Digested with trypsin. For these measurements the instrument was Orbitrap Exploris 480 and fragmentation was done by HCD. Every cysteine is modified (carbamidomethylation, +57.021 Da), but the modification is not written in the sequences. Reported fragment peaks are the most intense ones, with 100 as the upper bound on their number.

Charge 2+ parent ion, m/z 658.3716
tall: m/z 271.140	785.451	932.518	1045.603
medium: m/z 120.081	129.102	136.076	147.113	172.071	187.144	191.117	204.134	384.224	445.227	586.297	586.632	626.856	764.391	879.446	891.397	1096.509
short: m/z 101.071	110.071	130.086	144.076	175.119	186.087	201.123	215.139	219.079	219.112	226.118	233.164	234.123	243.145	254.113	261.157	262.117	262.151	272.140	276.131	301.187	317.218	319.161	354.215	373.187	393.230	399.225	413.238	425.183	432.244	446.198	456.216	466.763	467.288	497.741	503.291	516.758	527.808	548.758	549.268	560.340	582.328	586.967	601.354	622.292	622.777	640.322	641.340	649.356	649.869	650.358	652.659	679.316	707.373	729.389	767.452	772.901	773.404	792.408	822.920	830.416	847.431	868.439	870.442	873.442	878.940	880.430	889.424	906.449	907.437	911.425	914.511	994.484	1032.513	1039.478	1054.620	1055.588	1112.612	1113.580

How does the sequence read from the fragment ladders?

Precursor: m/z 658.3716; charge: 2+; neutral mass: 1314.729 Da.

y series, read from the C-terminus, beginning at water plus a proton (19.018):
y1 147.113: +128.095 = K
y2 204.134: +57.021 = G
y3 319.161: +115.027 = D
y4 432.244: +113.083 = L/I
y5 560.340: +128.096 = K
y7 785.451: +225.111 = a gap (could be P + Q, in either order)
y8 932.518: +147.067 = F
y9 1045.603: +113.085 = L/I
Beyond the last y ion, up to the whole peptide (MH+): 270.13 = a gap (could be N + R, in either order)

Starting from a proton (1.007), the b series reads from the N-terminus:
b2 172.071: +171.064 = a gap (could be G + N, in either order)
b3 271.140: +99.069 = V
b4 384.224: +113.084 = L/I
b 1112.612: +728.388 = a gap of unknown composition
Whole peptide (MH+, less water) minus the last b ion: 185.11 = a gap (could be G + K, in either order)

What the steps support is {171.064}VLF{225.111}KLDGK; they leave the rest open. Read L as L or I.

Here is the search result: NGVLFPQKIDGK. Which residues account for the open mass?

The gap of 171.064 is NG, calculated 171.064.
The gap of 225.111 is PQ, calculated 225.111.
Peptide mass: 1314.730 Da (calculated).

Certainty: almost certain
Matched peaks: 785.451 -> y7, 271.140 -> b3, 1045.603 -> y9, 932.518 -> y8, 172.071 -> b2, 120.081 -> immonium F, 129.102 -> y1-H2O, 204.134 -> y2, 147.113 -> y1, 384.224 -> b4, 243.145 -> a3, 432.244 -> y4, 582.328 -> int(PQKID), 130.086 -> y1-NH3, 354.215 -> int(PQK), 393.230 -> y7++, 226.118 -> int(PQ), 1112.612 -> b10, 233.164 -> int(LF-CO), 601.354 -> y11++, 254.113 -> b3-NH3, 373.187 -> int(FPQ), 319.161 -> y3, 560.340 -> y5, 914.511 -> y8-H2O, 101.071 -> immonium Q, 261.157 -> int(LF), 466.763 -> y8++, 144.076 -> a2
Apparently also in the isolation window: AFGGAM[+15.9949]GGFTTGPK/2 at m/z 657.81, with 219.112 -> b2, 301.187 -> y3, 707.373 -> y7, 764.391 -> y8, 911.425 -> y9, 1096.509 -> y12